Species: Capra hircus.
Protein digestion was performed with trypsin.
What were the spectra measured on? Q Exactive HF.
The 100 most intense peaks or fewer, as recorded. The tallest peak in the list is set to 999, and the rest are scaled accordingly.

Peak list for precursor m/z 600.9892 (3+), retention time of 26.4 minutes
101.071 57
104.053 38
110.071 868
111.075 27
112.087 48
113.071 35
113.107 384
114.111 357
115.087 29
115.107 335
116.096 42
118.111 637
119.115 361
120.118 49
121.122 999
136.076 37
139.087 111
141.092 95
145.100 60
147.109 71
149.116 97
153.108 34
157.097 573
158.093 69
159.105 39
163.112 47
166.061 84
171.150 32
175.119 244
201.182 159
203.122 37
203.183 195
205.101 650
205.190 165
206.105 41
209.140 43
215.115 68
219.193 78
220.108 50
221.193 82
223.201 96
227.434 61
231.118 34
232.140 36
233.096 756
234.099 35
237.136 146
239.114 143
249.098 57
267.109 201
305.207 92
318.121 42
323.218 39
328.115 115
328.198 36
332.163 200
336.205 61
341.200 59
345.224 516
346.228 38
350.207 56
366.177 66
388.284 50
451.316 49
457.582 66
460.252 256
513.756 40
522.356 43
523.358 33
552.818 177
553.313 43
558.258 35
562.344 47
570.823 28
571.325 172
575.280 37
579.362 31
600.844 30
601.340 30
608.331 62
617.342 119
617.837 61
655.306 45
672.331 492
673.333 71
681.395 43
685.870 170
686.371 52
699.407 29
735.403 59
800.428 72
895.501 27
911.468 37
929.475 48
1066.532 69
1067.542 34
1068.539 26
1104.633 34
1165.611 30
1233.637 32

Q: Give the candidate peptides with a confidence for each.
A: TMVVHEK[+304.2054]PDDLGR
Est. probability: 99%

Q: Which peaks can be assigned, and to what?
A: 121.122 reporter, 110.071 immonium H, 233.096 b2, 205.101 a2, 118.111 reporter, 345.224 y3, 672.331 y6, 113.107 reporter, 119.115 reporter, 114.111 reporter, 115.107 reporter, 460.252 y4, 175.119 y1, 267.109 int. HE, 332.163 b3, 552.818 y7^2+, 685.870 y9^2+, 237.136 int. VH, 239.114 int. HE-28, 617.342 y8^2+, 328.115 int. PDD, 673.333 y6 13C, 158.093 y1-17, 215.115 y2-17, 366.177 int. VHE, 608.331 y8-18^2+, 336.205 int. VVH, 735.403 y10^2+, 249.098 int. HE-18, 686.371 y9^2+ 13C, 120.118 reporter, 112.087 immonium R-17, 655.306 y6-17, 209.140 int. VH-28, 681.395 int. HEK[+304.2054]-18, 206.105 a2 13C, 104.053 immonium M, 346.228 y3 13C, 575.280 y5, 203.122 int. MV-28, 232.140 y2, 328.198 y3-17, 234.099 b2 13C, 1104.633 y7, 231.118 int. MV, 699.407 int. HEK[+304.2054], 111.075 immonium H 13C

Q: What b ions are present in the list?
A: b2 and b3.

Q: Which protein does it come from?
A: Superoxide dismutase [Cu-Zn] (SOD1, Q5FB29), residues 115 to 127 (shared; other genes: 6).